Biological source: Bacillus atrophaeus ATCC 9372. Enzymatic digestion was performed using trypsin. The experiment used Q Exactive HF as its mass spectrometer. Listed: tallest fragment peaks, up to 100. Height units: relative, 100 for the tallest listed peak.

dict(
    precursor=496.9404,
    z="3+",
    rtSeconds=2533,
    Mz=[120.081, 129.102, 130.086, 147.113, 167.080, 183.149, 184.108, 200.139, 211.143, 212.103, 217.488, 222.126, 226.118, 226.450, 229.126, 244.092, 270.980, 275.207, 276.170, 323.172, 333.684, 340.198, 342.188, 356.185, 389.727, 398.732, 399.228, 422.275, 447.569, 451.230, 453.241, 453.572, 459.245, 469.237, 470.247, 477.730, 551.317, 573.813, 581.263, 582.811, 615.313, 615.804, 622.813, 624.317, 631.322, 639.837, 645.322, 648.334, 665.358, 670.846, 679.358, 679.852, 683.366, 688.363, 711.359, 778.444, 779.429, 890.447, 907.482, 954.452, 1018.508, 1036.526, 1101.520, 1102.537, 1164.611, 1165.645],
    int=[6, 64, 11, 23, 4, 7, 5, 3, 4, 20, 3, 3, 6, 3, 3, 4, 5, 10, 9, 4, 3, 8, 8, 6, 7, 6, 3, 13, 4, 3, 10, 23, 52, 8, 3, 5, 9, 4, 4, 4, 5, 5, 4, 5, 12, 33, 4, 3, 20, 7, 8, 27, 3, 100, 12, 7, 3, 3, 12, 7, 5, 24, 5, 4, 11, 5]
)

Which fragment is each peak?
120.081 is immonium F, 129.102 is y1-18, 130.086 is y1-17, 147.113 is y1, 183.149 is a2, 184.108 is PN-28 internal, 211.143 is b2, 212.103 is PN internal, 244.092 is NE internal, 275.207 is y2, 276.170 is FK internal, 340.198 is PNK internal, 356.185 is b6^2+, 389.727 is y6^2+, 422.275 is y3, 459.245 is y11^3+, 469.237 is PNKE internal, 551.317 is y4, 573.813 is y9-18^2+, 582.811 is y9^2+, 631.322 is y10-17^2+, 639.837 is y10^2+, 648.334 is y5-17, 665.358 is y5, 679.358 is y11-18^2+, 679.852 is y11-17^2+, 683.366 is a6, 688.363 is y11^2+, 711.359 is b6, 778.444 is y6, 890.447 is y7-17, 907.482 is y7, 1018.508 is y8-18, 1036.526 is y8, 1164.611 is y9

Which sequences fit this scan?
{"LPNKEELNEFKK": "99%"}